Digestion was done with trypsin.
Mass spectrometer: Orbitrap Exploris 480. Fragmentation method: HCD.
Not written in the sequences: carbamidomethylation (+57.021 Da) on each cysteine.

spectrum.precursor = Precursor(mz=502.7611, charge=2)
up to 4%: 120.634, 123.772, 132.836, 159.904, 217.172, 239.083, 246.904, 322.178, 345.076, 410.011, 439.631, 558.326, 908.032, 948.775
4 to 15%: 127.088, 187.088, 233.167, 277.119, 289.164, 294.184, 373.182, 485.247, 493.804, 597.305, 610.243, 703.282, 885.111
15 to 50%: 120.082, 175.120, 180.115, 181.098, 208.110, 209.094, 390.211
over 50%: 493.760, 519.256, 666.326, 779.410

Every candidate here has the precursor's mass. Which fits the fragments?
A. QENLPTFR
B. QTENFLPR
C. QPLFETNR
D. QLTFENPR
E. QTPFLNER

Answer: C
The b and y ion matches total 1 for A, 1 for B, 6 for C, 1 for D and 1 for E.

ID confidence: very strong
Peak annotations: 175.120 (y1), 289.164 (y2), 390.211 (y3), 519.256 (y4), 666.326 (y5), 779.410 (y6), 373.182 (y3-NH3), 208.110 (b2-H2O), 209.094 (b2-NH3), 322.178 (b3-NH3), 597.305 (b5-H2O), 493.760 (prec-H2O++), 277.119 (internal FE), 120.082 (Imm-F)